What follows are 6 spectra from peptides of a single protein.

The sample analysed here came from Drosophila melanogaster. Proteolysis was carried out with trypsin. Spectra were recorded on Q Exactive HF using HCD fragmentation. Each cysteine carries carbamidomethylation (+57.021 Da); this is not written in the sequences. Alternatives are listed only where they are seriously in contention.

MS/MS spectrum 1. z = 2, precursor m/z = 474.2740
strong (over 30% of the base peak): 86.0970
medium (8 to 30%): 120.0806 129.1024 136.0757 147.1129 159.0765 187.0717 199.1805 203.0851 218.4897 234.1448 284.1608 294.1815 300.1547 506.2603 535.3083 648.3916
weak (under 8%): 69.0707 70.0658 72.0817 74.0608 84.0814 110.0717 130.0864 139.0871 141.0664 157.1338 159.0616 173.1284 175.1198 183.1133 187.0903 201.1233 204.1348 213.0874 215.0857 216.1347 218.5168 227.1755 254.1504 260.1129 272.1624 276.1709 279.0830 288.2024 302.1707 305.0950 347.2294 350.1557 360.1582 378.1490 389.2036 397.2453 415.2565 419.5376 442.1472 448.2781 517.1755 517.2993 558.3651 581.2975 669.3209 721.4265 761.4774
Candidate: DAIISTISK, probability 99%
Fragment annotation: 74.0608 -> imm. T | 84.0814 -> imm. K-NH3 | 86.0970 -> imm. L/I | 129.1024 -> y1-H2O | 130.0864 -> y1-NH3 | 147.1129 -> y1 | 159.0765 -> a2 | 173.1284 -> int IS-CO | 183.1133 -> int IS-H2O | 187.0717 -> b2 | 199.1805 -> int II-CO | 201.1233 -> int IS | 216.1347 -> y2-H2O | 227.1755 -> int II | 234.1448 -> y2 | 272.1624 -> a3 | 284.1608 -> int IST-H2O | 300.1547 -> b3 | 302.1707 -> int IST | 347.2294 -> y3 | 389.2036 -> int STIS | 415.2565 -> int IIST | 448.2781 -> y4 | 517.2993 -> y5-H2O | 535.3083 -> y5 | 648.3916 -> y6 | 761.4774 -> y7

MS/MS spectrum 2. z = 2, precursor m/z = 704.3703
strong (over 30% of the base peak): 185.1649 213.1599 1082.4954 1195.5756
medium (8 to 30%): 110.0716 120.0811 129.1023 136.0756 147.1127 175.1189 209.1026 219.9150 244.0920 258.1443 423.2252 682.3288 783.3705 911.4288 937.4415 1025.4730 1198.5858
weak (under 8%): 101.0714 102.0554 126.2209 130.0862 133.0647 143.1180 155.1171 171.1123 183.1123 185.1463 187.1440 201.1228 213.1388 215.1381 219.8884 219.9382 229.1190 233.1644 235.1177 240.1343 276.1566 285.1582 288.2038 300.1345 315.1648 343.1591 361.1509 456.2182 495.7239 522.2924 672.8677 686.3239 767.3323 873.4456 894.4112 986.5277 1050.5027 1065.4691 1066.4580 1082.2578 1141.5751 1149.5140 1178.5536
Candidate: IVIGNQTCVFEK, probability 99%
Fragment annotation: 101.0714 -> imm. Q | 102.0554 -> imm. E | 120.0811 -> imm. F | 129.1023 -> y1-H2O | 130.0862 -> y1-NH3 | 143.1180 -> int IG-CO | 147.1127 -> y1 | 171.1123 -> int IG | 185.1649 -> a2 | 213.1599 -> b2 | 258.1443 -> y2-H2O | 276.1566 -> y2 | 285.1582 -> int IGN | 423.2252 -> y3 | 456.2182 -> y7^2 | 522.2924 -> y4 | 682.3288 -> y5 | 783.3705 -> y6 | 894.4112 -> y7-NH3 | 911.4288 -> y7 | 1025.4730 -> y8 | 1065.4691 -> y9-NH3 | 1082.4954 -> y9 | 1178.5536 -> y10-NH3 | 1195.5756 -> y10

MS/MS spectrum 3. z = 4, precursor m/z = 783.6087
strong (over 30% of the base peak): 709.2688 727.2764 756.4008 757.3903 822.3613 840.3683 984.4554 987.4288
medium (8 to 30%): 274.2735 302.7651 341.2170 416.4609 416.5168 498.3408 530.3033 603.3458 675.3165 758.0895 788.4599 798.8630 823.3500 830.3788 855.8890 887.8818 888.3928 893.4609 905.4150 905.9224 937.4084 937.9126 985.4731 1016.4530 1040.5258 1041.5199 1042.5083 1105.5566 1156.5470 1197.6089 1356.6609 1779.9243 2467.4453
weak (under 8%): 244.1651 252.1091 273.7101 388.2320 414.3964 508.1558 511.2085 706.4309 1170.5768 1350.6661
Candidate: HNQMESIFLSAVDM[Oxidation]YGHDFHPENLQR, probability 99%
Fragment annotation: 252.1091 -> b2 | 511.2085 -> b4 | 530.3033 -> y4 | 675.3165 -> y11^2 | 709.2688 -> b6-H2O | 727.2764 -> b6 | 756.4008 -> y6 | 822.3613 -> b7-H2O | 823.3500 -> b7-NH3 | 830.3788 -> y13^2 | 840.3683 -> b7 | 855.8890 -> y14-CH4SO^2 | 887.8818 -> y14^2 | 893.4609 -> y7 | 905.4150 -> y15-CH4SO^2 | 905.9224 -> y15-CH4SO^2 iso1 | 937.4084 -> y15^2 | 937.9126 -> y15^2 iso1 | 984.4554 -> y17-CH4SO^2 | 987.4288 -> b8 | 1016.4530 -> y17^2 | 1040.5258 -> y8 | 1041.5199 -> y8 iso1

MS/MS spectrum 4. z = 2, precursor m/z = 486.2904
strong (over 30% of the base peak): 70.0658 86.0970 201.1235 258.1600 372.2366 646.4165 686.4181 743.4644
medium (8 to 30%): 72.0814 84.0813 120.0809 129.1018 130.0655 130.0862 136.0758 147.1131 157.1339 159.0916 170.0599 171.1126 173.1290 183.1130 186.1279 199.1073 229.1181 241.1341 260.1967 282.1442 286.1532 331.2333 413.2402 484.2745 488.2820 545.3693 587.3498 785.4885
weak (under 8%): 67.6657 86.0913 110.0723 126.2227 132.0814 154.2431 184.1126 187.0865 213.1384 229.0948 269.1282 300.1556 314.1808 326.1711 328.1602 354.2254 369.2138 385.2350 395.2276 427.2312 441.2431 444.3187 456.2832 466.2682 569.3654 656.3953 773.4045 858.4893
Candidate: LDPTTIALK, probability 99%
Fragment annotation: 70.0658 -> imm. P | 84.0813 -> imm. K-NH3 | 86.0970 -> imm. L/I | 129.1018 -> y1-H2O | 130.0862 -> y1-NH3 | 147.1131 -> y1 | 171.1126 -> int PT-CO | 199.1073 -> int PT | 201.1235 -> a2 | 229.1181 -> b2 | 260.1967 -> y2 | 282.1442 -> int PTT-H2O | 300.1556 -> int PTT | 326.1711 -> b3 | 331.2333 -> y3 | 372.2366 -> y7^2 | 413.2402 -> int PTTI | 444.3187 -> y4 | 484.2745 -> int PTTIA | 545.3693 -> y5 | 646.4165 -> y6 | 743.4644 -> y7 | 858.4893 -> y8

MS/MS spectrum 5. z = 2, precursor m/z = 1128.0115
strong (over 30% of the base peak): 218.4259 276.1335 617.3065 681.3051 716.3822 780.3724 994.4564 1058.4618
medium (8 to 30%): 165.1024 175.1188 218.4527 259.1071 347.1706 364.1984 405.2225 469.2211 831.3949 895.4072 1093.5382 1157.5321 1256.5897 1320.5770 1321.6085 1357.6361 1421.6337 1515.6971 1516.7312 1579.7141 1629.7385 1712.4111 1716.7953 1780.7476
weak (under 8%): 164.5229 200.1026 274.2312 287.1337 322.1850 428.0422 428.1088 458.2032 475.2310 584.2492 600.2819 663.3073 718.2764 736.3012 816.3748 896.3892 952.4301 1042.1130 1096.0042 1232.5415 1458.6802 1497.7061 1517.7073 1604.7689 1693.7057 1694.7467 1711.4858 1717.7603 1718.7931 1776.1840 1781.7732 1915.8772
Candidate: FQAQSNGTTYVYDVPDM[Oxidation]FR, probability 99%
Fragment annotation: 175.1188 -> y1 | 200.1026 -> int QA | 259.1071 -> b2-NH3 | 276.1335 -> b2 | 287.1337 -> int AQS | 322.1850 -> y2 | 347.1706 -> b3 | 405.2225 -> y3-CH4SO | 458.2032 -> b4-NH3 | 469.2211 -> y3 | 475.2310 -> b4 | 584.2492 -> y4 | 617.3065 -> y5-CH4SO | 681.3051 -> y5 | 780.3724 -> y6 | 816.3748 -> b8-H2O | 831.3949 -> y7-CH4SO | 895.4072 -> y7 | 994.4564 -> y8-CH4SO | 1058.4618 -> y8 | 1096.0042 -> parent-CH4SO^2 | 1157.5321 -> y9 | 1256.5897 -> y10-CH4SO | 1320.5770 -> y10 | 1357.6361 -> y11-CH4SO | 1421.6337 -> y11 | 1458.6802 -> y12-CH4SO | 1579.7141 -> y13 | 1716.7953 -> y15-CH4SO | 1915.8772 -> y17-CH4SO

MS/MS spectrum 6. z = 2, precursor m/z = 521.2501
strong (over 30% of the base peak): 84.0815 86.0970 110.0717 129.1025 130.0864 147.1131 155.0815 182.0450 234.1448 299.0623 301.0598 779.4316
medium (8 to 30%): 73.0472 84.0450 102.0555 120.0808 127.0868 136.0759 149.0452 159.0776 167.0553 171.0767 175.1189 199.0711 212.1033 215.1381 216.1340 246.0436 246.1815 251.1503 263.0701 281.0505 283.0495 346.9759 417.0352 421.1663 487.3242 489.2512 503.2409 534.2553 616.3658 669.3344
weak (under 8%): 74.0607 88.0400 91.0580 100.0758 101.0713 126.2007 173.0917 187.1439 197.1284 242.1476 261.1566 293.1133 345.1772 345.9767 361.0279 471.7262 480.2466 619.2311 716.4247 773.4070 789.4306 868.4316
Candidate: DM[Oxidation]YEQIVK, probability 99%
Fragment annotation: 84.0450 -> imm. E-H2O | 84.0815 -> imm. K-NH3 | 86.0970 -> imm. L/I | 88.0400 -> a1 | 101.0713 -> imm. Q | 102.0555 -> imm. E | 129.1025 -> y1-H2O | 130.0864 -> y1-NH3 | 136.0759 -> imm. Y | 147.1131 -> y1 | 199.0711 -> b2-CH4SO | 246.1815 -> y2 | 263.0701 -> b2 | 487.3242 -> y4 | 489.2512 -> parent-CH4SO^2 | 534.2553 -> int YEQI | 616.3658 -> y5 | 779.4316 -> y6

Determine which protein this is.
Acetyl-CoA carboxylase, isoform A (Acc, A1Z784).